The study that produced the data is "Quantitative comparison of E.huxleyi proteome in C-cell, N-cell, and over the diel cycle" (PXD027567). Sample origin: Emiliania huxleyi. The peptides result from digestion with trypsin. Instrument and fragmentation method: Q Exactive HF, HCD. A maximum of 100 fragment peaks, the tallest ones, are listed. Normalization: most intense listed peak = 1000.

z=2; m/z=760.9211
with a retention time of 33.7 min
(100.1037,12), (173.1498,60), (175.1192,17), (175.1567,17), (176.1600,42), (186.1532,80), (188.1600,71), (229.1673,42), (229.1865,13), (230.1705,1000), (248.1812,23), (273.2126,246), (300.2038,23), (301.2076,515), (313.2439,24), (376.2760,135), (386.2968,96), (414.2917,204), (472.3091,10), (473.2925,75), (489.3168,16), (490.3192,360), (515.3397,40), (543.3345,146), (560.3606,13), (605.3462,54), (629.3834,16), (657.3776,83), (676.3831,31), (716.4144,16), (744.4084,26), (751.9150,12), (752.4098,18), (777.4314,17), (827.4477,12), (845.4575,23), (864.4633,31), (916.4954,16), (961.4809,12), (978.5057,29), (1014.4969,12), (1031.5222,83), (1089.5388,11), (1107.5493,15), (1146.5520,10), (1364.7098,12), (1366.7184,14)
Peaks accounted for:
230.1705	whole tag
273.2126	a1
301.2076	b1
376.2760	y1
386.2968	a2
414.2917	b2
472.3091	y2-H2O
473.2925	y2-NH3
490.3192	y2
515.3397	a3
543.3345	b3
605.3462	y3
629.3834	a4
657.3776	b4
676.3831	y4
716.4144	a5
744.4084	b5
751.9150	p-H2O 2+
752.4098	p-NH3 2+
777.4314	y5
827.4477	b6-H2O
845.4575	b6
864.4633	y6
916.4954	b7
961.4809	y7-NH3
978.5057	y7
1014.4969	b8-NH3
1031.5222	b8
1089.5388	y8-H2O
1107.5493	y8
Leading candidate: (+229.16)-AIENSTADNK(+229.16)
Assignment confidence: confident, 99%
Elemental formula: C58[13C]8H111N15[15N]2O23
Theoretical neutral mass: 1519.8248 Da
Share of listed intensity explained: 87%
Order taken from the database: none